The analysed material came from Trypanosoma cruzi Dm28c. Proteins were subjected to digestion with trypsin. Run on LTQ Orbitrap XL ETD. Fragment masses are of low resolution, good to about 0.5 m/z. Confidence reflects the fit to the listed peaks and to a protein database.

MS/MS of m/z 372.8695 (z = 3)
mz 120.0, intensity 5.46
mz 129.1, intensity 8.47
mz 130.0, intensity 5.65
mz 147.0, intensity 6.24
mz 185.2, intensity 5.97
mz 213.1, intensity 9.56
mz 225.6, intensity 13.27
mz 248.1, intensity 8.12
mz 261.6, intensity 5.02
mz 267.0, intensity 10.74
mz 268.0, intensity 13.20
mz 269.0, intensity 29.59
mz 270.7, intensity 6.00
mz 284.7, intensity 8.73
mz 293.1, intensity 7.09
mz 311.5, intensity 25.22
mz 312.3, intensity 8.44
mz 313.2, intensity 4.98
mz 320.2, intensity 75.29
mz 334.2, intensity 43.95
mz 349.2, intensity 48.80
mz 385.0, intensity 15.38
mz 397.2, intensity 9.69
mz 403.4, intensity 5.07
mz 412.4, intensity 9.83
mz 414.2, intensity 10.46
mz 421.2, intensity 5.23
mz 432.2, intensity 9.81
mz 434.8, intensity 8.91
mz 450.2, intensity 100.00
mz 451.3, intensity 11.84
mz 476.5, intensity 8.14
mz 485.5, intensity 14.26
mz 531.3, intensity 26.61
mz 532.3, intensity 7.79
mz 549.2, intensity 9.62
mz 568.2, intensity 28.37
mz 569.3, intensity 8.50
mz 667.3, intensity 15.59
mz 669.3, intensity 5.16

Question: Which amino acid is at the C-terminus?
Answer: Lysine (K)

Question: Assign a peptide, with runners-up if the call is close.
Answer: FKYEVTTTK (confidence 99%)

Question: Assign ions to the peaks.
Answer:
y(1)-18 129.1
y(1) 147.0
y(4)^2 225.6
y(2) 248.1
b(4)^2 284.7
b(5)^2 334.2
y(3) 349.2
b(6)^2 385.0
y(4)-18 432.2
y(4) 450.2
y(4) iso1 451.3
y(8)^2 or b(8)^2 485.5
y(5)-18 531.3
y(5) 549.2
b(4) 568.2
b(4) iso1 569.3
b(5) 667.3

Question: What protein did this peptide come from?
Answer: Glyceraldehyde-3-phosphate dehydrogenase, glycosomal (P22513), residues 59 to 67 (other genes whose proteins hold it: 3).

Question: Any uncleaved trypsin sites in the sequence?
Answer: missed=1; after K2.

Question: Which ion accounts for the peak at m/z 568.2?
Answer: The ion b(4) accounts for m/z 568.2: the first 4 residues (FKYE), charge 1+.